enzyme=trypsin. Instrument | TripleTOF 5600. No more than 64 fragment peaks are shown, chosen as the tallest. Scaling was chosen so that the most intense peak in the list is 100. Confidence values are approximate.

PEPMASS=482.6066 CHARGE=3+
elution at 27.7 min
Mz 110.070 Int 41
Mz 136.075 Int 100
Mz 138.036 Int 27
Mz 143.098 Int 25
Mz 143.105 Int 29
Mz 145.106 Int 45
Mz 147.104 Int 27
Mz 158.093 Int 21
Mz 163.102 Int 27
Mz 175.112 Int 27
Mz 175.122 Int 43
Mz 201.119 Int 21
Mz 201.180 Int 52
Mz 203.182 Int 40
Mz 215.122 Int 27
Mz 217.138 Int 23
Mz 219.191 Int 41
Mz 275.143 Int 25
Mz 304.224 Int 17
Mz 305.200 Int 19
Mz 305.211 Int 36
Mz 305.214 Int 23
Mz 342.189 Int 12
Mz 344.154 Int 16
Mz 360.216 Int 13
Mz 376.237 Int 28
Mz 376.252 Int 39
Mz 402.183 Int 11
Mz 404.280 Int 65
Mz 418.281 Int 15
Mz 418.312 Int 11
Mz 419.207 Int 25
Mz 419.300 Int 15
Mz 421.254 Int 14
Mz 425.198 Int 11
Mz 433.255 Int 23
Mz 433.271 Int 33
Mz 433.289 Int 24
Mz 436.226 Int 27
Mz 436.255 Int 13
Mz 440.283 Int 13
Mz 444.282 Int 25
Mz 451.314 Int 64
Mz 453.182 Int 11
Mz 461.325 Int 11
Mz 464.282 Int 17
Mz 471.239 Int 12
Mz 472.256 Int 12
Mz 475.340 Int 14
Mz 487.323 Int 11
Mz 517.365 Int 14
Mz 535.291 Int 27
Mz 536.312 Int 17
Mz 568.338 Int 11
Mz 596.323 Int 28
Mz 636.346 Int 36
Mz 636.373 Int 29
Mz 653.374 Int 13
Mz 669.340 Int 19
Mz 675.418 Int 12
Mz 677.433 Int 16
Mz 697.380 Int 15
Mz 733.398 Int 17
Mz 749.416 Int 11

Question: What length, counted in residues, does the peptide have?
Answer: Its length is 10 residues.

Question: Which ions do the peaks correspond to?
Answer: y1 175.12; y3 436.23; y4 535.29; y5 636.35; y6 749.42; b1 376.25; b2 433.27; b4 697.38; y1-NH3 158.09; y3-NH3 419.21; a3 568.34; imm Y 136.08; tag ion 305.21

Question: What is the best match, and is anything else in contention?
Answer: [+304.2054]-AGYTLTVFNR (confidence 0.99)